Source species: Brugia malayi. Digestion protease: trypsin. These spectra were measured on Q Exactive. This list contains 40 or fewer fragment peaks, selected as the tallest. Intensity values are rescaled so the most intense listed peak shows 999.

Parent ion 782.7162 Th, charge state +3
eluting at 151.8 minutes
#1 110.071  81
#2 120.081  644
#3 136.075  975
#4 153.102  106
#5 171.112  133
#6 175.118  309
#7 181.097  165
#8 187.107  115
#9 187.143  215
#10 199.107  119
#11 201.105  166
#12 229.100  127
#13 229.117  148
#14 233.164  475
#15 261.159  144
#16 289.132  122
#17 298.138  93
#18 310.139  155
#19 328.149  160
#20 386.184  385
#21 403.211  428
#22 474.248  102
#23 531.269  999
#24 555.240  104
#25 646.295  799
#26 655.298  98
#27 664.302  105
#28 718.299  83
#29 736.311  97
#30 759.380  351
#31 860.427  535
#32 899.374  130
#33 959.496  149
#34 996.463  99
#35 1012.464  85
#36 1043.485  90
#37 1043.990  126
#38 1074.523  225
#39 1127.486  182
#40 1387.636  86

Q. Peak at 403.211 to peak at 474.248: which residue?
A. The match is alanine (A): gap 71.037, residue mass 71.037.

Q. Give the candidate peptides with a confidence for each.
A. FIPTETGSYYIDVTLDGAPMR
Conf.: very strong
Other candidates: none

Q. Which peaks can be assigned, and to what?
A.
120.08	F immonium
136.08	Y immonium
171.11	int PT-CO
175.12	y1
181.10	int PT-H2O
199.11	int PT
201.11	int PM-CO
229.10	int PM
229.12	y4-NH3++
233.16	a2
261.16	b2
289.13	y2-NH3
310.14	int PTE-H2O
328.15	int PTE
386.18	y3-NH3
403.21	y3
474.25	y4
531.27	y5
555.24	int YYID
646.30	y6
759.38	y7
860.43	y8
959.50	y9
996.46	b9
1043.49	y19++
1043.99	y19++ 13C
1074.52	y10
1387.64	b12